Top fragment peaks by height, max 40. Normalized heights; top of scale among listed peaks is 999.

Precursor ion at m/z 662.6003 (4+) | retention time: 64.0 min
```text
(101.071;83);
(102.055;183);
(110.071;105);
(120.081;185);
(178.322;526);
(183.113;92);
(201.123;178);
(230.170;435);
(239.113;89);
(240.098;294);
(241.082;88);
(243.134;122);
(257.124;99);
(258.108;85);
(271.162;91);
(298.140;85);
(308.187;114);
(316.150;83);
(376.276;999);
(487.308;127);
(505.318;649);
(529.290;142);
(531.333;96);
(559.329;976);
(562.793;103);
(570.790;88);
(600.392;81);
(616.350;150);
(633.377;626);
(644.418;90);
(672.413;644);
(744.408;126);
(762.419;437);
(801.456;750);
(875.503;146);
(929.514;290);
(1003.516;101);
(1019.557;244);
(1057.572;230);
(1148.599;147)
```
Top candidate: (tmt)-TK(succ)LEQQVDDLEGSLEQEK(tmt) (prob. 90%)
Modified residues: a TMT 6/10/11-plex tag on the N-terminus, succinylation on K2 and a TMT 6/10/11-plex tag on K18
Elemental formula: C107[13C]8H189N25[15N]2O43
Error: +3.0 ppm
Neutral mass: 2646.372 Da
Residues the ladder does not order: T1-K2, V7-L10, G12-S13
Fragment ions:
```text
(101.071;83) imm(Q);
(102.055;183) imm(E);
(110.071;105) unknown;
(120.081;185) unknown;
(178.322;526) unknown;
(183.113;92) int(SL-H2O);
(201.123;178) int(SL);
(230.170;435) cleaved tag;
(239.113;89) unknown;
(240.098;294) int(EQ-H2O);
(241.082;88) unknown;
(243.134;122) int(LE);
(257.124;99) int(QQ);
(258.108;85) int(EQ);
(271.162;91) b2-H2O 2+;
(298.140;85) unknown;
(308.187;114) y3-H2O 2+;
(316.150;83) unknown;
(376.276;999) y1;
(487.308;127) y2-H2O;
(505.318;649) y2;
(529.290;142) b6 2+;
(531.333;96) a2;
(559.329;976) b2;
(562.793;103) unknown;
(570.790;88) unknown;
(600.392;81) unknown;
(616.350;150) y3-NH3;
(633.377;626) y3;
(644.418;90) a3;
(672.413;644) b3;
(744.408;126) y4-H2O;
(762.419;437) y4;
(801.456;750) b4;
(875.503;146) y5;
(929.514;290) b5;
(1003.516;101) unknown;
(1019.557;244) y7;
(1057.572;230) b6;
(1148.599;147) y8
```

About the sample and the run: Source species: Mus musculus. The sample: strain: C57BL/6J; material: quadriceps muscle; extract: TiO2 phosphopeptide enrichment (acetyl-lysine flow-through); sex: male; mixed groups: young, aged, aged + Corylin, pooled reference. Protease for the digest: trypsin. Mass spectrometer: Orbitrap Fusion Lumos.